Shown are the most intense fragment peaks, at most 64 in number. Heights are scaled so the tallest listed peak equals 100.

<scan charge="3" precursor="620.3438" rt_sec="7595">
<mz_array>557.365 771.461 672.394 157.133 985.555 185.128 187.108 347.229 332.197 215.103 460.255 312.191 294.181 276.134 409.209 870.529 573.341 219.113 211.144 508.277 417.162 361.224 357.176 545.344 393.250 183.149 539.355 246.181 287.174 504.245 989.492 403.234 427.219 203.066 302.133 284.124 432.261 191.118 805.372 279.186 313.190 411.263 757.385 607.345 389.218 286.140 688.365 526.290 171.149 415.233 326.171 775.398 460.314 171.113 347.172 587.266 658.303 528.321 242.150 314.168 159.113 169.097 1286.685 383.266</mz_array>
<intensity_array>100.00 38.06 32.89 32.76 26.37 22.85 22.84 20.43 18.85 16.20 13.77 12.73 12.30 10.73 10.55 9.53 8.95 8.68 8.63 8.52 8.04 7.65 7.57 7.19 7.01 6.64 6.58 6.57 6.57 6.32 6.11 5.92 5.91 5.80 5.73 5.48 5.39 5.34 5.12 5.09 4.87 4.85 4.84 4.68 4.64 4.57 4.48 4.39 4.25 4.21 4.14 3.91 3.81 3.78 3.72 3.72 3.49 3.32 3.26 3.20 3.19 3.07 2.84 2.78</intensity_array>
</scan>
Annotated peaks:
y(2) +VK 246.181
y(3) +T 347.229
y(4) +L 460.314
y(5) +P 557.365
y(5)²⁺ 279.186
y(6) +D 672.394
y(7) +V 771.461
y(8) +V 870.529
y(9) +D 985.555
y(12) +DSV 1286.685
b(2) +AL 185.128
b(3) +F 332.197
b(4) +A 403.234
b(5) +G 460.255
b(6) +I 573.341
b(7) +D 688.365
b(8) +S 775.398
b(10) +VD 989.492
y(5)-H2O 539.355
b(8)-H2O 757.385
a(2) 157.133
a(5) 432.261
a(6) 545.344
internal SV-CO 159.113
internal SV-H2O 169.097
internal GI 171.113
internal PL-CO 183.149
internal SV 187.108
internal FA-CO 191.118
internal DS 203.066
internal PL 211.144
internal VD 215.103
internal FA 219.113
internal AGI 242.150
internal FAG 276.134
internal DSV-H2O 284.124
internal GID 286.140
internal PLT-H2O 294.181
internal DSV 302.133
internal PLT 312.191
internal DPL 326.171
internal AGID 357.176
internal LFAG 389.218
internal PLTV 411.263
internal DSVD 417.162
internal DPLT 427.219
Proposed sequence: ALFAGIDSVDVVDPLTVK
Reliability: confident, 99%
Modified residues: none
Elemental formula: C85H139N19O27
Calculated monoisotopic mass: 1858.0088 Da
Mass error: +0.4 ppm
Bond coverage: 15 of 17
Protein match: Peptide/opine/nickel uptake family ABC transporter, periplasmic substrate-binding protein (SPO0101, Q5LWP6)
Residues: 128-145
Organism: Ruegeria pomeroyi
Order not shown by the fragments: A1-L2, V17-K18

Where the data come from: Species listed for the study: Alteromonas macleodii and Ruegeria pomeroyi DSS-3. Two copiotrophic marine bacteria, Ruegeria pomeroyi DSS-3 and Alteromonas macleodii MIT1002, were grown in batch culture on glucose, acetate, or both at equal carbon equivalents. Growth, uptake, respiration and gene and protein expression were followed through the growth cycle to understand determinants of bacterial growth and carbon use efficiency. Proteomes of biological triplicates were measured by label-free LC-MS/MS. Proteolytic enzyme: trypsin. Tandem mass spectra were obtained on Orbitrap Fusion.